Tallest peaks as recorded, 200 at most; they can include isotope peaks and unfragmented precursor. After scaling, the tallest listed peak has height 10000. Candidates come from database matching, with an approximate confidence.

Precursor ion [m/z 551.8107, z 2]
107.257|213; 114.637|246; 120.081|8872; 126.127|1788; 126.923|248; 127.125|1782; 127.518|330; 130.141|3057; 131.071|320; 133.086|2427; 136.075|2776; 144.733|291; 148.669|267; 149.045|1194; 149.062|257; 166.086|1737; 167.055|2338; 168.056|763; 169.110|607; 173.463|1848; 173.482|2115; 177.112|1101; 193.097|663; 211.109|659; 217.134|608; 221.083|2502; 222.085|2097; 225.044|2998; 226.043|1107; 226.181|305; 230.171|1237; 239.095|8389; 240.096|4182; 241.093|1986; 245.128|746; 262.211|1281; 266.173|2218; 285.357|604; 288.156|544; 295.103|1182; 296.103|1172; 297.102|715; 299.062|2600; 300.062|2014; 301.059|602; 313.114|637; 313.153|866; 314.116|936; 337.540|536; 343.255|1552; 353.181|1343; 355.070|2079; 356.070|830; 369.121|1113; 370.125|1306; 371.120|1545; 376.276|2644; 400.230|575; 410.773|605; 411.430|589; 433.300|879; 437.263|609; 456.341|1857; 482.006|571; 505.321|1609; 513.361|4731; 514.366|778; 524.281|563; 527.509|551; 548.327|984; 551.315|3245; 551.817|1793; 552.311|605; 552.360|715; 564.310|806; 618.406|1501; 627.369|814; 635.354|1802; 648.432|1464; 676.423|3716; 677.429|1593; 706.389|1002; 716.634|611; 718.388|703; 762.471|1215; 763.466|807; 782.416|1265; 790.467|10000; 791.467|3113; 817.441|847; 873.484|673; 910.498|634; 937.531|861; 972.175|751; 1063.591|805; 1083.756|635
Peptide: [+229.1629]-LIGYNFF
Reliability: high, 98%
Other contenders: none close
Theoretical neutral mass: 1101.6062 Da; Mass error: +0.6 ppm; Share of listed intensity explained: 36%; Cleavages seen: 6 of 6; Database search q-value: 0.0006; Organism: Chlamydomonas reinhardtii; Observed mass: 1101.607 Da; Order not fixed by the main ion series: none
Labelled peaks: 166.086 y1, 313.153 y2, 343.255 b1, 456.341 b2, 513.361 b3, 676.423 b4, 790.467 b5, 937.531 b6, 648.432 a4, 762.471 a5, 120.081 imm F, 136.075 imm Y, 230.171 tag ion, 126.127 reporter ion, 127.125 reporter ion, 130.141 reporter ion, 514.366 b3 13C, 677.429 b4 13C, 791.467 b5 13C

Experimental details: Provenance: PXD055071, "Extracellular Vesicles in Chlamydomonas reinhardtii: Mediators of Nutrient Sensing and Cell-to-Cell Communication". The sample was sourced from Chlamydomonas reinhardtii. Experimental condition: material: extracellular vesicles from culture medium. The protein sample was treated with trypsin for digestion. The fragmentation method was HCD, and the measurements were made on Orbitrap Fusion.